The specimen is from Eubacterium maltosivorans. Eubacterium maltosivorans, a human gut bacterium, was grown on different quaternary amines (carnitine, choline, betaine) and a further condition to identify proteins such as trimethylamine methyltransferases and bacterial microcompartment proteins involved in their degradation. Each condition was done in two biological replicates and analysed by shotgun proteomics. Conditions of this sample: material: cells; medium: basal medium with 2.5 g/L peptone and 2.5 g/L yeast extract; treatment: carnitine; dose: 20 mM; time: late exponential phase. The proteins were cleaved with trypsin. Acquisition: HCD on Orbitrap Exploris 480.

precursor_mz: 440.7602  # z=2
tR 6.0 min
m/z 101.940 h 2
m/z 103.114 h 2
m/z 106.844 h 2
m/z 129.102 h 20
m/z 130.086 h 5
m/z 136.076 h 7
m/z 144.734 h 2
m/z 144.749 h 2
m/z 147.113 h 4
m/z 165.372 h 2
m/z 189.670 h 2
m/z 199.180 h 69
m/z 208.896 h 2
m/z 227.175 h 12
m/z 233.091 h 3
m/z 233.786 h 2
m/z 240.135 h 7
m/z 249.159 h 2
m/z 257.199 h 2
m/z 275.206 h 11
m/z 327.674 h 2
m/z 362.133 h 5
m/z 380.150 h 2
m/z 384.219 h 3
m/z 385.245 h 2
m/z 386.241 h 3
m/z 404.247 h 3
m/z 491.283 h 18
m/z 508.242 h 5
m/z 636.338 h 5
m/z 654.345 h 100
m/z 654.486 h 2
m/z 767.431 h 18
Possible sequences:
- LIYSEKK (prob. 0.99)
Modifications: none; Elemental formula: C41H69N9O12; Monoisotopic mass: 879.5066 Da; Protein: 4Fe-4S dicluster domain-containing protein (CPZ25_017170, A0A4P9CDH4); Protein positions: 92-98; Taxon: Eubacterium maltosivorans; Order taken from the database: none
Ions assigned: [(147.11, "y1 +K"), (275.21, "y2 +K"), (404.25, "y3 +E"), (491.28, "y4 +S"), (654.35, "y5 +Y"), (327.67, "y5 2+"), (767.43, "y6 +I"), (384.22, "y6 2+"), (227.18, "b2 +LI"), (129.10, "y1-H2O"), (130.09, "y1-NH3"), (257.20, "y2-H2O"), (386.24, "y3-H2O"), (636.34, "y5-H2O"), (199.18, "a2"), (508.24, "internal YSEK"), (136.08, "Imm-Y")]